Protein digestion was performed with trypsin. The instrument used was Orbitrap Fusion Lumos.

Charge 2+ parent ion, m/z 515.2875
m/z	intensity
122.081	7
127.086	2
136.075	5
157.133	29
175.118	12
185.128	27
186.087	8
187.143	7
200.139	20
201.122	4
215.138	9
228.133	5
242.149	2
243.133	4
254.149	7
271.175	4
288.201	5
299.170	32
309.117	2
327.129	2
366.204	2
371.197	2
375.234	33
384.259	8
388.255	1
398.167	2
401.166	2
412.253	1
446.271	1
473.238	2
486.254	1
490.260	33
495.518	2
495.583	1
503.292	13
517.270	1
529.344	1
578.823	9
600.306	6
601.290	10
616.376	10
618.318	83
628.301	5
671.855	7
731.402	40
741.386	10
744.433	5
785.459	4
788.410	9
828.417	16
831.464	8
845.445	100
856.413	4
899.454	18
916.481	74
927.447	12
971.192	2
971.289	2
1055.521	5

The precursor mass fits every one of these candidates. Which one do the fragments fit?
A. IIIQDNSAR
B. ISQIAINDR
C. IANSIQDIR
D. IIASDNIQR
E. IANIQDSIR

Candidate E. The b and y ion matches total 2 for A, 4 for B, 8 for C, 2 for D and 12 for E.

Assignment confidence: 99%
Labelled peaks: 175.118 = y_1, 288.201 = y_2, 375.234 = y_3, 490.260 = y_4, 618.318 = y_5, 731.402 = y_6, 366.204 = y_6^2+, 845.445 = y_7, 916.481 = y_8, 185.128 = b_2, 299.170 = b_3, 412.253 = b_4, 473.238 = y_4-NH3, 600.306 = y_5-H2O, 601.290 = y_5-NH3, 828.417 = y_7-NH3, 899.454 = y_8-NH3, 157.133 = a_2, 271.175 = a_3, 384.259 = a_4, 186.087 = internal AN, 200.139 = internal NI-CO, 201.122 = internal SI, 228.133 = internal NI, 242.149 = internal IQ
Likely also present: EASGALGGLTR (2+), giving 446.271 = y_4, 503.292 = y_5, 616.376 = y_6, 744.433 = y_8, 831.464 = y_9